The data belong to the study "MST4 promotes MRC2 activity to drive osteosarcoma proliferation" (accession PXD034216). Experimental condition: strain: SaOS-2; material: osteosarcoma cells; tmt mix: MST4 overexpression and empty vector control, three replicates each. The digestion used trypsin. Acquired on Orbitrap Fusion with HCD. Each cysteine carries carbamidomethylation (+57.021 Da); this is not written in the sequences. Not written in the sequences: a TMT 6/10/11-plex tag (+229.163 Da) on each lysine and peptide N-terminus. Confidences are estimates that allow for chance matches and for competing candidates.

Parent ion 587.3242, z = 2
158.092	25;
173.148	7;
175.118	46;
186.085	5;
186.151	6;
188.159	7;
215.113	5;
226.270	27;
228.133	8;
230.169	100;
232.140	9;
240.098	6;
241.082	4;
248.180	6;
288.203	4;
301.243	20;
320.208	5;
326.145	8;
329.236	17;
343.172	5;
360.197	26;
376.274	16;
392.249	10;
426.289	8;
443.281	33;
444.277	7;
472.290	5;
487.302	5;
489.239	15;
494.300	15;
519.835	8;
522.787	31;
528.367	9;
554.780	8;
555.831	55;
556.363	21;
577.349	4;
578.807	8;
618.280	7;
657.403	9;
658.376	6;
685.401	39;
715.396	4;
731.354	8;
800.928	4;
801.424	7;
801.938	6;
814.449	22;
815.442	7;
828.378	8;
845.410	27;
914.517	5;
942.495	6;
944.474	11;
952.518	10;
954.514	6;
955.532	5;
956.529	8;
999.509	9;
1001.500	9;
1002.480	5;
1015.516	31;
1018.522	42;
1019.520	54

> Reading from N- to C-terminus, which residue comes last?
R (arginine).

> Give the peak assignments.
175.118 (y(1) +R), 232.140 (y(2) +G), 360.197 (y(3) +Q), 489.239 (y(4) +E), 618.280 (y(5) +E), 731.354 (y(6) +L), 845.410 (y(7) +N), 329.236 (b(1) +V), 443.281 (b(2) +N), 556.363 (b(3) +L), 685.401 (b(4) +E), 814.449 (b(5) +E), 942.495 (b(6) +Q), 158.092 (y(1)-NH3), 215.113 (y(2)-NH3), 343.172 (y(3)-NH3), 828.378 (y(7)-NH3), 301.243 (a(1)), 528.367 (a(3)), 578.807 (prec-NH3(2+)), 230.169 (whole tag)

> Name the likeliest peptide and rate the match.
VNLEEQGR
Probability: 0.99

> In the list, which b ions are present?
b1, b2, b3, b4, b5 and b6.

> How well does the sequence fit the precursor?
The expected m/z is 587.3249, making the error -1.2 ppm.

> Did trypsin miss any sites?
No missed cleavages.

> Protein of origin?
Histone-lysine N-methyltransferase SETD2 (SETD2, Q9BYW2), residues 63 to 70.